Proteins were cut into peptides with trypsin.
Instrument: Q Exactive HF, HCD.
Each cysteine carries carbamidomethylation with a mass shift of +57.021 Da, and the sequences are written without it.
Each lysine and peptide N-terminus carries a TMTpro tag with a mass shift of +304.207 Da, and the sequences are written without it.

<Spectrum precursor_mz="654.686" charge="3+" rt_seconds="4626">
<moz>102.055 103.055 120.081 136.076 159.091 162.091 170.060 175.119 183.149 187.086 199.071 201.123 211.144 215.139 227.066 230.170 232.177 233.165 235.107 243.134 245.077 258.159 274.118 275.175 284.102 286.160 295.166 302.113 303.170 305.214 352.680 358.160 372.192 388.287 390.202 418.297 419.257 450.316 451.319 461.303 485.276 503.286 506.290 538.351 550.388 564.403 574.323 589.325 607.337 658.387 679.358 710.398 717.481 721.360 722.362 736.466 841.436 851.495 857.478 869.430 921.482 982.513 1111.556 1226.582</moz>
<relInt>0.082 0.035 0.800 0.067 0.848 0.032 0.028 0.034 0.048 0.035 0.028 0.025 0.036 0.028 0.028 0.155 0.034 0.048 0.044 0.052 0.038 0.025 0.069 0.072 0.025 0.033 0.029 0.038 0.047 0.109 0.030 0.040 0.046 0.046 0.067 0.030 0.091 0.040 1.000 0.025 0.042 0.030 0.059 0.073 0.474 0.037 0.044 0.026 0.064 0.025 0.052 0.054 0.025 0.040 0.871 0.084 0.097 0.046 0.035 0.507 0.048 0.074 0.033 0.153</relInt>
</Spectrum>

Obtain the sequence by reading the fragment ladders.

From precursor m/z 654.686 and charge 3+, the neutral mass comes to 1961.036 Da.

For the y series, read from the C-terminus and start from water plus a proton (19.018):
y1 451.319: +432.301 = K(+304.21)
y2 550.388: +99.069 = V
y3 736.466: +186.078 = W
y4 851.495: +115.029 = D
From: last y ion; to: whole peptide (MH+); difference: 1110.55 = an unresolved gap

We read the b series from the N-terminus, starting from a proton (1.007):
b1 419.257: +418.250 = N with the terminal +304.21
b2 506.290: +87.033 = S
b3 607.337: +101.047 = T
b4 722.362: +115.025 = D
b5 869.430: +147.068 = F
b6 982.513: +113.083 = L/I
b7 1111.556: +129.043 = E
b8 1226.582: +115.026 = D
The whole peptide (MH+ - H2O) lies 717.45 above the last b ion, matching an unresolved gap

Result: NSTDFIEDWVK, 1961.039 Da (calculated). Note that the steps do not separate L from I.

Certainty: 0.99
Assignments: imm. E (102.055); imm. F (120.081); imm. W (159.091); IE-CO internal (215.139); ED-H2O internal (227.066); IE internal (243.134); ED internal (245.077); DW-CO internal (274.118); DW internal (302.113); whole tag (305.214); IED internal (358.160); FIE-H2O internal (372.192); FIE internal (390.202); b_1 (419.257); y_1 (451.319); b_2 (506.290); y_2 (550.388); b_3-H2O (589.325); b_3 (607.337); b_4 (722.362); y_3 (736.466); a_5 (841.436); y_4 (851.495); b_5 (869.430); b_6 (982.513); b_7 (1111.556); b_8 (1226.582)